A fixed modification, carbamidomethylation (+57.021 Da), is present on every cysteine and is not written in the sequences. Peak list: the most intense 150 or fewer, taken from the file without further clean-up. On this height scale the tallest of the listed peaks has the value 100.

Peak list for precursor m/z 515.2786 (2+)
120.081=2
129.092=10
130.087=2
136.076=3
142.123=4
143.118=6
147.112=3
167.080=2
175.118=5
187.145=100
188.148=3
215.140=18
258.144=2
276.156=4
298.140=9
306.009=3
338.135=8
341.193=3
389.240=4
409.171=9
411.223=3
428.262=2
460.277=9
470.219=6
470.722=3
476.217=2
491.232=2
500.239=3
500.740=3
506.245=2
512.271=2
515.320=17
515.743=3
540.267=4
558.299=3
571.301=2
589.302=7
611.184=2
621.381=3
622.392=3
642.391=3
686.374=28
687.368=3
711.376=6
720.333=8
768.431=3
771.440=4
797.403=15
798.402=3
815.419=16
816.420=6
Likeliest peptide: TIEPEALEK
Probability correct: 99%
PTMs: none
Theoretical neutral mass: 1028.5390 Da
Precursor error: +3.5 ppm
Share of listed intensity explained: 61%
Cleavages seen: 6 of 8
Source protein: SIS domain protein (BruAb2_0518, Q578J7)
Residues: 131-139
Protein's organism: Brucella abortus
Fragment annotation: 147.112 [y(1) +K] | 276.156 [y(2) +E] | 389.240 [y(3) +L] | 460.277 [y(4) +A] | 686.374 [y(6) +PE] | 815.419 [y(7) +E] | 215.140 [b(2) +TI] | 130.087 [y(1)-NH3] | 258.144 [y(2)-H2O] | 797.403 [y(7)-H2O] | 187.145 [a(2)] | 298.140 [internal PEA] | 411.223 [internal PEAL] | 540.267 [internal PEALE] | 188.148 [a(2) M+1] | 798.402 [y(7)-H2O M+1] | 816.420 [y(7) M+1]

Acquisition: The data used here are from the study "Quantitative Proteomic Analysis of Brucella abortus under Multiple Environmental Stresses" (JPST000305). The analysed material came from Brucella abortus. Sample conditions: strain: 104-M; material: cells. Enzyme used for proteolysis: trypsin. Tandem mass spectra were obtained on Q Exactive.